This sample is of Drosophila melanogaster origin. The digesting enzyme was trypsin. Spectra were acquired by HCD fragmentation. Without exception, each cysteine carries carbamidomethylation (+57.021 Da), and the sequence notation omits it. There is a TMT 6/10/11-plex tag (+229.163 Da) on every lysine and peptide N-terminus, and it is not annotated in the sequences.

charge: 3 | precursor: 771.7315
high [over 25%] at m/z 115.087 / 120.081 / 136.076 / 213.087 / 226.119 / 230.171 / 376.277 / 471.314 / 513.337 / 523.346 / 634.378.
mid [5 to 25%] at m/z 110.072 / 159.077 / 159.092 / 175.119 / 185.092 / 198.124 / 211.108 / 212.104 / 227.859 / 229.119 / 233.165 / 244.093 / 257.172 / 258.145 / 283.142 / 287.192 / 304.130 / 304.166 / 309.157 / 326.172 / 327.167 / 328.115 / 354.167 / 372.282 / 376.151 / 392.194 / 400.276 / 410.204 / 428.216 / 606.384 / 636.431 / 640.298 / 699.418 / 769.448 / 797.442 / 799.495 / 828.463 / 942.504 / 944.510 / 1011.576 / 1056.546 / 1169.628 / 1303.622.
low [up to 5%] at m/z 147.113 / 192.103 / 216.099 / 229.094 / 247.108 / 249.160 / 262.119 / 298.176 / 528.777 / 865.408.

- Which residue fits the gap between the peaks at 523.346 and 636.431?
  gap=113.085; residue=leucine or isoleucine (L/I); residue mass=113.084

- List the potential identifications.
  #1 GIAYYFNEDPDYIFK	0.99

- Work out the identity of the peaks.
  - 120.081: immonium F
- 136.076: immonium Y
- 185.092: internal-DP-CO
- 213.087: internal-DP
- 216.099: internal-NE-CO
- 230.171: intact tag
- 244.093: internal-NE
- 262.119: internal-FN
- 287.192: b1
- 328.115: internal-DPD
- 372.282: a2
- 376.151: internal-PDY
- 376.277: y1
- 400.276: b2
- 471.314: b3
- 523.346: y2
- 606.384: a4
- 634.378: b4
- 636.431: y3
- 769.448: a5
- 797.442: b5
- 799.495: y4
- 944.510: b6
- 1011.576: y6

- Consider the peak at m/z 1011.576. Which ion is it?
  The peak at m/z 1011.576 is y6: the last 6 residues (PDYIFK), charge 1+.

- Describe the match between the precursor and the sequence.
  Computed m/z 771.7330, giving -1.9 ppm error.